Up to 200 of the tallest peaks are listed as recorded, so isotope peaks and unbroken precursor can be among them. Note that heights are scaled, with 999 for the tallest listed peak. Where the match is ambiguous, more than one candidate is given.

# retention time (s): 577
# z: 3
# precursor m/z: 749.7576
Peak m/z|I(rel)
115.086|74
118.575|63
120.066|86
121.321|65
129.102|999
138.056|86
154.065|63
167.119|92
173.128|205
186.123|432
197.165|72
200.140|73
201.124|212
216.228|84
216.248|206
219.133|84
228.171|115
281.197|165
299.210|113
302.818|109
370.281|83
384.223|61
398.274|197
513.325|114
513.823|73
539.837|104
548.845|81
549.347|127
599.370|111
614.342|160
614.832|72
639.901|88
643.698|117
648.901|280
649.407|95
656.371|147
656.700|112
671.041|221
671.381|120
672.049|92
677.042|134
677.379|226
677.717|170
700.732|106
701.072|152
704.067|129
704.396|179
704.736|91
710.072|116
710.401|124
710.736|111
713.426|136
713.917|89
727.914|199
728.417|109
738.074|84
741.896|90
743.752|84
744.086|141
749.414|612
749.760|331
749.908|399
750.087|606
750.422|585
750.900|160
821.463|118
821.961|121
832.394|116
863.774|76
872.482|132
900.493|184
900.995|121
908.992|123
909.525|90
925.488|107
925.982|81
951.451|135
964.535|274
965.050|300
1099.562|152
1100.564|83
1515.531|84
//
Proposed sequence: GKLVKKEGGKATVETDTGKTVT (0.99)
Modified residues: none
Molecular formula: C96H171N27O34
Monoisotopic mass: 2246.2482 Da
Error: +1.2 ppm
Stretches of unproven order: G1-K2, K5-K10, T15-D16, T17-G18
Fragment annotation: y1 at 120.066; b2 at 186.123; y2-H2O at 201.124; y2 at 219.133; b3-H2O at 281.197; b3 at 299.210; a4 at 370.281; b4 at 398.274; b10²⁺ at 513.325; b10²⁺ 13C at 513.823; b11-H2O²⁺ at 539.837; b11²⁺ at 548.845; b12²⁺ at 599.370; b13-H2O²⁺ at 639.901; b13²⁺ at 648.901; b13²⁺ 13C at 649.407; b14²⁺ at 713.426; prec-H2O³⁺ at 743.752; prec-NH3³⁺ at 744.086; prec³⁺ at 749.760; prec³⁺ 13C at 750.087; prec³⁺ 13C2 at 750.422; b16²⁺ at 821.463; b16²⁺ 13C at 821.961; b18²⁺ at 900.493; b18²⁺ 13C at 900.995; y18²⁺ at 925.488; y18²⁺ 13C at 925.982; y9 at 951.451; b19²⁺ at 964.535

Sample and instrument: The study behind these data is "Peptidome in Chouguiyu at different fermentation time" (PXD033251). Sample origin: Siniperca chuatsi. The study profiles the peptidome of Chouguiyu, a traditional fermented mandarin fish, after 0, 4 and 8 days of fermentation, with three samples per time point. It aims to identify ACE inhibitory peptides, their precursor proteins, and the microbes whose proteases may form them. Experimental condition: material: fermented fish (Chouguiyu); treatment: spontaneous fermentation; time: 8 days fermentation; extract: peptide extract (0.01 M HCl, ethanol deproteinised). Protease: none. The mass spectrometer used was Q Exactive HF, with HCD as the fragmentation method.